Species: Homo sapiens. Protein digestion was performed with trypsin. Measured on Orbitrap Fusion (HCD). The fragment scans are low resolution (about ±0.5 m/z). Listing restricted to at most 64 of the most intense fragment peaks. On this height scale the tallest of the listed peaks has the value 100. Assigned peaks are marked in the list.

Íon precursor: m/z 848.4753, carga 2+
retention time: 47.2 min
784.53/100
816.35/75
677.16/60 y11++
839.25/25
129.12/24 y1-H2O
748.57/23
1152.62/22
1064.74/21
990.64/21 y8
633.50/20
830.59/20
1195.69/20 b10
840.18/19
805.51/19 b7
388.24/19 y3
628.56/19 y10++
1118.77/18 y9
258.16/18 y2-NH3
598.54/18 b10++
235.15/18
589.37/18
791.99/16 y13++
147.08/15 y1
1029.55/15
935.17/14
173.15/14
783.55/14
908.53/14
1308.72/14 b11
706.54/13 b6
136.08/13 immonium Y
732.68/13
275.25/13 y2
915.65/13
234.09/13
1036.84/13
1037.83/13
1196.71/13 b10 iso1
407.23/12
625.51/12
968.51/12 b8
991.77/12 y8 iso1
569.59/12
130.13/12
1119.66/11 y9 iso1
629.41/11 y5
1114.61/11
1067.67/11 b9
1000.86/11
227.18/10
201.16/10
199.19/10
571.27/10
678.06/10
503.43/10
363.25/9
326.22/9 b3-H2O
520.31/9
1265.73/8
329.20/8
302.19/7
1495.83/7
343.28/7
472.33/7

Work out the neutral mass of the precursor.
Taking the proton mass 1.00728 off the m/z and then multiplying by 2 gives 1694.936 Da.

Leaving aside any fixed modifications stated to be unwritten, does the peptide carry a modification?
No, there is none to report.

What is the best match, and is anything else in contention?
LTEPHQVYVQILQK
Confidence in the match: firm, 99%